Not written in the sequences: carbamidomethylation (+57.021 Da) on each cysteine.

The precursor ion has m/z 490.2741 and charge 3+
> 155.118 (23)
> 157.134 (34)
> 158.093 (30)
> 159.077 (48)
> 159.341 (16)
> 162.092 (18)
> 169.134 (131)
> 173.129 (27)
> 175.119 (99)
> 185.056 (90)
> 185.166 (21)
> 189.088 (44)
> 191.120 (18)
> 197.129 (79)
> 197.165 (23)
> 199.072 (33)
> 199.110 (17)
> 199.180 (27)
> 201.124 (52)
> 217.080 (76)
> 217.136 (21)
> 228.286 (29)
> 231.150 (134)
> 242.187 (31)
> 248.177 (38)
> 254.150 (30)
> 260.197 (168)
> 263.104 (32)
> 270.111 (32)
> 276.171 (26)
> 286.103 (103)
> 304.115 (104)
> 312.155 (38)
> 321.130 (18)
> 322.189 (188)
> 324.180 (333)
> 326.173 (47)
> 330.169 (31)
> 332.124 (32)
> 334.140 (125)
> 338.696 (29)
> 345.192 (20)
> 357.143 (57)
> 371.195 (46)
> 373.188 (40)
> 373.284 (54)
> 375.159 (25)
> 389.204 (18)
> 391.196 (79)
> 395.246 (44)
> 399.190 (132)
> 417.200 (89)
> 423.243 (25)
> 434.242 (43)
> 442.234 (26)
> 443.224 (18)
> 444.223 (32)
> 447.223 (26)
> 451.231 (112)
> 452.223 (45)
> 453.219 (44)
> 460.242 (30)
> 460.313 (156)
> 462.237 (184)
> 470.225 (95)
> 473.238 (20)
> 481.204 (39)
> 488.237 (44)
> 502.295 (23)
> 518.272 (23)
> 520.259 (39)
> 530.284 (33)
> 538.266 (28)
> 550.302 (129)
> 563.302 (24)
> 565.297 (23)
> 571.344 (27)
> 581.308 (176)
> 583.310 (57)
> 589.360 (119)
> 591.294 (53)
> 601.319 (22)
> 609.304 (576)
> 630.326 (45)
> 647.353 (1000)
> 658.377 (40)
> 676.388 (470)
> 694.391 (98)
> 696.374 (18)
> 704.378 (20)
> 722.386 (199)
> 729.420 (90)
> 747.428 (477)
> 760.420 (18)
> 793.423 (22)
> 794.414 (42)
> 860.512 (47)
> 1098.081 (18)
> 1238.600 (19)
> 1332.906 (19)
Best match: KFDAFLASESLIK 99%
Modifications: none | Mass error: +2.1 ppm | Cleavages seen: 10 of 12 | From protein: Large ribosomal subunit protein uL1 (RpL10A, Q5UAS9) | Taxon: Bombyx mori | Neutral mass: 1467.800 Da | Order not shown by the fragments: K1-F2, I12-K13
Labelled peaks: 242.187 = y2-H2O, 248.177 = a2, 260.197 = y2, 276.171 = b2, 286.103 = SES-H2O internal, 304.115 = SES internal, 312.155 = ESL-H2O internal, 330.169 = ESL internal, 334.140 = FDA internal, 338.696 = y6²⁺, 373.188 = b3-H2O, 373.284 = y3, 391.196 = b3, 417.200 = SESL internal, 434.242 = a4, 444.223 = b4-H2O, 447.223 = DAFL internal, 460.313 = y4, 462.237 = b4, 571.344 = y5-H2O, 581.308 = a5, 589.360 = y5, 591.294 = b5-H2O, 609.304 = b5, 658.377 = y6-H2O, 676.388 = y6, 694.391 = a6, 704.378 = b6-H2O, 722.386 = b6, 729.420 = y7-H2O, 747.428 = y7, 793.423 = b7, 860.512 = y8

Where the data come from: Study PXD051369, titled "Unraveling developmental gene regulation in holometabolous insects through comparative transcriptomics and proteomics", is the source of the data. Organism of origin: Bombyx mori. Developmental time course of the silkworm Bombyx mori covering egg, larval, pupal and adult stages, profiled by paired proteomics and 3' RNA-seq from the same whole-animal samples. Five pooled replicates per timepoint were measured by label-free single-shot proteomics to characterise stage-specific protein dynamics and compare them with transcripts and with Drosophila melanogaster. Cryo-milled whole animals lysed in LDS/DTT, short NuPAGE gel run, in-gel trypsin digestion, C18 StageTips; 50 cm C18 nanoLC, Orbitrap Exploris 480, positive mode, top-20 DDA; MaxQuant LFQ. Recorded for this sample: material: whole animal; time: pupa, day 3 post-pupation; stage: pupa. Peptides were produced with trypsin as the protease. MS/MS on Orbitrap Exploris 480, fragmentation by HCD.